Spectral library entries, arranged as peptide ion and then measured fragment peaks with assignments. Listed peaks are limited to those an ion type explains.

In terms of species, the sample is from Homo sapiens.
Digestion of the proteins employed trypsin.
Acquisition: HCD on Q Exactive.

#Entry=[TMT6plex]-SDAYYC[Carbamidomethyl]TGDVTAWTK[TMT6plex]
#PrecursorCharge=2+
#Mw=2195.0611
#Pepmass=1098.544
           #    ProductMz       I(rel)   annotation
           1    1533.6498         5.32          b12
           2    1530.7163         9.06          y11
           3    1462.6177         3.73          b11
           4    1367.6617         9.78          y10
           5    1361.5681         5.24          b10
           6    1262.5364        24.79           b9
           7    1207.6515         3.93           y9
           8    1106.6049         9.15           y8
           9    1090.4873         3.77           b7
          10    1090.0295        11.66  prec-NH3 2+
          11    1089.5536        11.88  prec-H2O 2+
          12     989.4206        10.87           b6
          13     934.5608        16.35           y6
          14     835.4839        14.20           y5
          15     829.3929        24.11           b5
          16     801.3980         5.11           a5
          17     734.4377        15.73           y4
          18     666.3311        43.59           b4
          19     663.4044        29.97           y3
          20     638.3324        12.33           a4
          21     503.2670        28.17           b3
          22     477.3246        26.37           y2
          23     432.2308        48.35           b2
          24     376.2766        55.32           y1
          25     317.2028         3.81           b1
          26     230.1708       100.00      tag ion
          27     159.0918        11.73        Imm-W
//
Assignment confidence: 99%